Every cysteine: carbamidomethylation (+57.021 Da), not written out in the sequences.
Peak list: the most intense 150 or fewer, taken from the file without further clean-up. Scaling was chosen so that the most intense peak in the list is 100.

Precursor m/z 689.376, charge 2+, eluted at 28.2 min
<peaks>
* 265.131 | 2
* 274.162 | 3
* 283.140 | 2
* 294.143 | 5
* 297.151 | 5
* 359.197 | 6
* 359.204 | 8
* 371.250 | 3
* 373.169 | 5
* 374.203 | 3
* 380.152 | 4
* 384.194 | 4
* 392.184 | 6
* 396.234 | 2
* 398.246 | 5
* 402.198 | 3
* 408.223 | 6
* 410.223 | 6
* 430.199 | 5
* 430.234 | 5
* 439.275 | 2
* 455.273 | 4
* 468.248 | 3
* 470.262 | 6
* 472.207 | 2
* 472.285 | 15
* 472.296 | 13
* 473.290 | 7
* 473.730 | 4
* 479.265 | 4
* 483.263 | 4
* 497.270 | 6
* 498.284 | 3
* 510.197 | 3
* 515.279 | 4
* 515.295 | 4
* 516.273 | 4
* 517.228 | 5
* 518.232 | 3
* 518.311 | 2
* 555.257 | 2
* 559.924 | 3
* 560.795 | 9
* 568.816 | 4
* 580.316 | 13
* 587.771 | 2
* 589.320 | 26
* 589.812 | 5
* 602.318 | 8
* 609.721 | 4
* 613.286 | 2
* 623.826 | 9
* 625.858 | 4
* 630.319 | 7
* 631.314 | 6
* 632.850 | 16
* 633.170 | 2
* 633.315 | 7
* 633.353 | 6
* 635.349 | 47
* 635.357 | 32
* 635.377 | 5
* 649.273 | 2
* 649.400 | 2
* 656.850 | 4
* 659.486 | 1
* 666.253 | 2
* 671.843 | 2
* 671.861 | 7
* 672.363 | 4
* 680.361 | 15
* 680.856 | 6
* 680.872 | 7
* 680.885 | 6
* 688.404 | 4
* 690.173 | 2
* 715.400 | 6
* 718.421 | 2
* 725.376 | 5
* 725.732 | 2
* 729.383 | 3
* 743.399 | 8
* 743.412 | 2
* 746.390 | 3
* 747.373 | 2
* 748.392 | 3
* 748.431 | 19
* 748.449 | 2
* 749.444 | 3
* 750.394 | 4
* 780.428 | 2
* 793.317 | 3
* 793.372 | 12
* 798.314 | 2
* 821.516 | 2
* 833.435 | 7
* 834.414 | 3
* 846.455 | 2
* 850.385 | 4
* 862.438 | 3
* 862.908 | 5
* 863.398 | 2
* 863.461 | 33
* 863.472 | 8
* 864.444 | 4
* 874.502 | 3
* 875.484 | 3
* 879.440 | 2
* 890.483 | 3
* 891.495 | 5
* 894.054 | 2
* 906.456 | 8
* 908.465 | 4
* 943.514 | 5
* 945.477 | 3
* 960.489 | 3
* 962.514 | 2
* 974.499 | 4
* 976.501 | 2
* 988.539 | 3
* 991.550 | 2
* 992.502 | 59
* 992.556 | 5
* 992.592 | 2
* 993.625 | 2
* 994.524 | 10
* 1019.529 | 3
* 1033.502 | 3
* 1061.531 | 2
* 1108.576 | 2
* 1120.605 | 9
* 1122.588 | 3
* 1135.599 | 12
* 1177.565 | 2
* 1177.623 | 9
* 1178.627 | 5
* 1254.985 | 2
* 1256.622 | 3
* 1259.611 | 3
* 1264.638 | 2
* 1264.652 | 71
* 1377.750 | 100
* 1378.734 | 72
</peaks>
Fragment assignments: 359.204 y3 +SPR; 472.285 y4 +L; 635.349 y5 +Y; 748.431 y6 +I; 863.461 y7 +D; 992.502 y8 +E; 1120.605 y9 +K; 560.795 y9(2+); 1177.623 y10 +G; 589.320 y10(2+); 1264.652 y11 +S; 515.279 b5; 630.319 b6 +D; 743.399 b7 +I; 906.456 b8 +Y; 1019.529 b9 +L; 602.318 b11(2+) +SP; 974.499 y8-H2O; 580.316 y10-H2O(2+); 623.826 y11-H2O(2+); 497.270 b5-H2O; 613.286 b6-NH3; 725.376 b7-H2O; 715.400 a7; 991.550 a9; 680.361 parent-H2O(2+); 680.872 parent-NH3(2+); 373.169 internal KED; 392.184 internal DIY; 402.198 internal SGKE; 473.290 y4+i; 1178.627 y10+i
Candidate: LSGKEDIYLSPR
Estimated probability: 0.99
Runners-up: none in contention
Modifications: none | Chemical formula: C61H100N16O20 | Calculated mass: 1376.7300 Da | Backbone bonds with an ion: 10 of 11 | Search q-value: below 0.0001 | Neutral mass: 1376.737 Da

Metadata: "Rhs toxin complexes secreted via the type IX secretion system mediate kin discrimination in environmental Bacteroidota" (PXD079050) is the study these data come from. This sample is of Chryseobacterium nematophagum origin. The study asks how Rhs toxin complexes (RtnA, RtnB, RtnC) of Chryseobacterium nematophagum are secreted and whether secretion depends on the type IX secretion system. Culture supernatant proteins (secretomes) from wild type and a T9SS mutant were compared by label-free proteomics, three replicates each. Sample conditions: material: culture supernatant (secreted proteins); time: overnight culture; extract: TCA precipitation. The digest was prepared with trypsin. Instrument used: timsTOF HT.